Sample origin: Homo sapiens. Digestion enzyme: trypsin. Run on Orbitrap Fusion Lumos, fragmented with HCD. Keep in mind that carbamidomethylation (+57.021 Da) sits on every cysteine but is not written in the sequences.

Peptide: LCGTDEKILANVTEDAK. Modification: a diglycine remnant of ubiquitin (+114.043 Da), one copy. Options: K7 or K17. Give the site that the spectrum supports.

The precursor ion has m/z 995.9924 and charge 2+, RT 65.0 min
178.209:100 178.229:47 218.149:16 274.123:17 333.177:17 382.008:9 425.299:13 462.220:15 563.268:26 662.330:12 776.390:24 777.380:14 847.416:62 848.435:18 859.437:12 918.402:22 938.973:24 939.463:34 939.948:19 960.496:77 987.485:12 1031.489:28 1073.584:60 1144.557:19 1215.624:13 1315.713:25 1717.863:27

The answer is K7, corresponding to LCGTDEK(gg)ILANVTEDAK. K7, not K17, is consistent with y8 at 847.416, y9 at 960.496 and y10 at 1073.584.

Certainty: 0.99
Annotation:
ion	m/z
y2	218.149
y3	333.177
y4	462.220
y5	563.268
y6	662.330
y7	776.390
y8	847.416
y9	960.496
y10	1073.584
y11	1315.713
y15	1717.863
y15 2+	859.437
y16 2+	939.463
b2	274.123
b7	918.402
b8	1031.489
b9	1144.557
b10	1215.624
p-NH3 2+	987.485